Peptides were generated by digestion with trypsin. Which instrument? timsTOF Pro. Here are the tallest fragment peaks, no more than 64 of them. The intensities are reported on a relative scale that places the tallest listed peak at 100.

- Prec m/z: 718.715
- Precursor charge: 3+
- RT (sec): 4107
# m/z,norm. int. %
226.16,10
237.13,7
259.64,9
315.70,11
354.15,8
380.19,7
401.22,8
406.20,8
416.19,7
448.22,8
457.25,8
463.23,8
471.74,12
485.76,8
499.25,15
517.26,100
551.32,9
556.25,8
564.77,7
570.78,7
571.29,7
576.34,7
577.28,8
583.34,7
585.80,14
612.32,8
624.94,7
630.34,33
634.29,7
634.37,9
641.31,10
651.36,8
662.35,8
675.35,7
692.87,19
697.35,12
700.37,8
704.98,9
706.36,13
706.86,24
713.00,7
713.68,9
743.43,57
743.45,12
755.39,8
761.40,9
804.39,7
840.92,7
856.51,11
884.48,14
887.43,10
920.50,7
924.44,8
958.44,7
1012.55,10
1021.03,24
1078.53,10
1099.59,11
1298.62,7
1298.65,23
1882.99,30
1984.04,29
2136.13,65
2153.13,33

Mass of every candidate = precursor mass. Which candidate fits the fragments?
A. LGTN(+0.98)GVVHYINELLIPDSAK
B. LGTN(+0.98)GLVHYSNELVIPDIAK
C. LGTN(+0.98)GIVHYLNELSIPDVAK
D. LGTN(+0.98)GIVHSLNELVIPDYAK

Which one? A, LGTN(+0.98)GVVHYINELLIPDSAK. Per candidate, the matched b and y ions number 12 for A, 4 for B, 4 for C and 5 for D.

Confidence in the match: 95%
Peak assignments: 517.26 -> y5; 630.34 -> y6; 743.43 -> y7; 856.51 -> y8; 1099.59 -> y10; 884.48 -> y16^2; 1882.99 -> y17; 1984.04 -> y18; 1021.03 -> y19^2; 471.74 -> b9^2; 1298.65 -> b12; 706.36 -> b13^2; 499.25 -> y5-H2O; 761.40 -> b8-H2O; 924.44 -> b9-H2O; 463.23 -> b9-NH3^2; 641.31 -> b12-NH3^2; 697.35 -> b13-H2O^2; 237.13 -> internal VH